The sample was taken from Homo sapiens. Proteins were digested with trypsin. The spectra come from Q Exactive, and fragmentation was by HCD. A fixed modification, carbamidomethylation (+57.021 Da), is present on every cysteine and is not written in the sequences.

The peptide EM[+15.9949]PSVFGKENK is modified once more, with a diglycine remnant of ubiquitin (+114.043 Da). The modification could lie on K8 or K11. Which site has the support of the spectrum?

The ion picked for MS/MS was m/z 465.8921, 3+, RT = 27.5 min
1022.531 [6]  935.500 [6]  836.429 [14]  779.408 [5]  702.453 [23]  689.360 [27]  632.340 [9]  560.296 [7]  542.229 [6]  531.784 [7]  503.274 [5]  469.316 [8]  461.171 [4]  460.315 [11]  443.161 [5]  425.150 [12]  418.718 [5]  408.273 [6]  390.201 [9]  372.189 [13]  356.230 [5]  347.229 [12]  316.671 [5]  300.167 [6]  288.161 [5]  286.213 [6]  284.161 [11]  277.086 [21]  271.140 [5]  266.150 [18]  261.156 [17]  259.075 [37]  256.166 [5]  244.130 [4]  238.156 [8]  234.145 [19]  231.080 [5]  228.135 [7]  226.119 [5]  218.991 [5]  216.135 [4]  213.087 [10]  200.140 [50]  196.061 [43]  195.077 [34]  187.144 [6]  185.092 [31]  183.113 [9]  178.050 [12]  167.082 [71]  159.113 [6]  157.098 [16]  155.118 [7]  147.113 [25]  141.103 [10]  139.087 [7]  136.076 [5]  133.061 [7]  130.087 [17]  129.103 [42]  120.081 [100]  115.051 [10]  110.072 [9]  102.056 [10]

A modification at K8 accounts for y1 at 147.113 and y3 at 390.201, whereas one at K11 does not. Site = K8; peptide = EM[+15.9949]PSVFGK[+114.0429]ENK.

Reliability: confident, 99%
Ion assignments:
102.056  a1
120.081  imm F
129.103  y1-H2O
130.087  y1-NH3
147.113  y1
213.087  b2-CH4SO
244.130  y2-NH3
259.075  b2-H2O
261.156  y2
266.150  internal-PSV-H2O
277.086  b2
284.161  internal-PSV
316.671  y4++
372.189  y3-H2O
390.201  y3
418.718  y6++
443.161  b4-H2O
461.171  b4
542.229  b5-H2O
560.296  y9++
632.340  y4
689.360  y5
836.429  y6
935.500  y7
1022.531  y8